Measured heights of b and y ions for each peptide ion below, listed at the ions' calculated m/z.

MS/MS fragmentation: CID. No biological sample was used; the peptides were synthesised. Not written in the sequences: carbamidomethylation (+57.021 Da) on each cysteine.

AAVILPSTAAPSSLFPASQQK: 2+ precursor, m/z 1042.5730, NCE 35
355.23 8.4 <b4+>
403.23 0.7 <y3+>
468.32 16.2 <b5+>
490.26 3.9 <y4+>
561.30 0.9 <y5+>
565.37 1.8 <b6+>
595.31 0.6 <y11++>
630.83 0.1 <y12++>
652.40 2.1 <b7+>
658.35 59.2 <y6+>
666.35 0.1 <y13++>
716.88 0.1 <y14++>
753.45 4.6 <b8+>
760.39 0.1 <y15++>
805.42 22.1 <y7+>
808.92 29.7 <y16++>
824.49 16.6 <b9+>
865.46 27.8 <y17++>
895.52 46.9 <b10+>
918.50 3.5 <y8+>
922.00 8.6 <y18++>
971.54 2.7 <y19++>
992.58 0.9 <b11+>
1005.54 4.4 <y9+>
1079.61 1.6 <b12+>
1092.57 1.8 <y10+>
1166.64 2.0 <b13+>
1189.62 100.0 <y11+>
1260.66 46.2 <y12+>
1279.73 11.4 <b14+>
1331.70 18.5 <y13+>
1426.79 36.1 <b15+>
1432.74 5.4 <y14+>
1519.78 2.4 <y15+>
1523.85 0.8 <b16+>
1594.88 2.6 <b17+>
1616.83 71.2 <y16+>
1681.92 1.8 <b18+>
1729.91 5.5 <y17+>
1809.97 0.8 <b19+>
1843.00 0.1 <y18+>
1938.03 0.7 <b20+>

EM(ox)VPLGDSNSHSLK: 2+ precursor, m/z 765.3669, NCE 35
260.20 0.8 <y2+>
277.09 8.4 <b2+>
347.23 2.0 <y3+>
376.15 12.5 <b3+>
444.21 1.5 <y8++>
473.21 1.0 <b4+>
484.29 3.4 <y4+>
529.27 6.2 <y10++>
571.32 7.8 <y5+>
577.79 51.5 <y11++>
586.29 8.9 <b5+>
592.26 2.9 <b11++>
627.33 15.2 <y12++>
635.77 13.9 <b12++>
643.31 38.5 <b6+>
685.36 78.0 <y6+>
692.31 9.2 <b13++>
700.85 41.8 <y13++>
758.34 17.1 <b7+>
772.39 16.2 <y7+>
845.37 2.4 <b8+>
887.42 13.5 <y8+>
944.44 22.8 <y9+>
959.41 1.6 <b9+>
1046.45 2.3 <b10+>
1057.53 5.8 <y10+>
1154.58 100.0 <y11+>
1183.50 1.0 <b11+>
1253.65 6.3 <y12+>
1270.54 2.9 <b12+>
1383.62 6.6 <b13+>
1400.68 5.3 <y13+>

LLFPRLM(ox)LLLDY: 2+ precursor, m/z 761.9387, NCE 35
227.18 2.2 <b2+>
297.11 12.9 <y2+>
374.24 15.6 <b3+>
410.19 12.0 <y3+>
444.26 6.0 <b7++>
471.30 3.1 <b4+>
523.28 12.3 <y4+>
526.79 8.0 <y8++>
557.35 32.6 <b9++>
627.40 8.3 <b5+>
636.36 7.9 <y5+>
648.85 83.7 <y10++>
671.40 100.0 <b11++>
705.40 57.2 <y11++>
740.48 20.0 <b6+>
783.40 2.3 <y6+>
887.52 10.6 <b7+>
896.48 2.9 <y7+>
1000.60 18.1 <b8+>
1052.58 1.7 <y8+>
1113.69 33.7 <b9+>
1149.63 31.7 <y9+>
1226.77 32.2 <b10+>
1296.70 10.3 <y10+>
1341.80 1.8 <b11+>

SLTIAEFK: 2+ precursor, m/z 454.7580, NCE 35
147.11 0.6 <y1+>
201.12 35.6 <b2+>
247.63 0.1 <y4++>
294.18 10.8 <y2+>
302.17 10.1 <b3+>
304.18 0.2 <y5++>
354.70 7.6 <y6++>
411.24 0.7 <y7++>
415.26 4.1 <b4+>
423.22 5.3 <y3+>
486.29 2.4 <b5+>
494.26 19.7 <y4+>
607.34 19.0 <y5+>
615.33 2.4 <b6+>
708.39 100.0 <y6+>
762.40 1.0 <b7+>
821.48 0.2 <y7+>

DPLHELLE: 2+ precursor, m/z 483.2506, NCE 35
148.06 21.3 <y1+>
213.09 0.4 <b2+>
261.14 32.9 <y2+>
320.67 0.1 <y5++>
326.17 1.1 <b3+>
353.18 1.6 <b6++>
374.23 0.9 <y3+>
377.21 0.4 <y6++>
409.72 39.8 <b7++>
425.74 4.1 <y7++>
463.23 2.1 <b4+>
503.27 0.8 <y4+>
592.27 2.4 <b5+>
640.33 1.8 <y5+>
705.36 58.3 <b6+>
753.41 1.3 <y6+>
818.44 100.0 <b7+>
850.47 0.1 <y7+>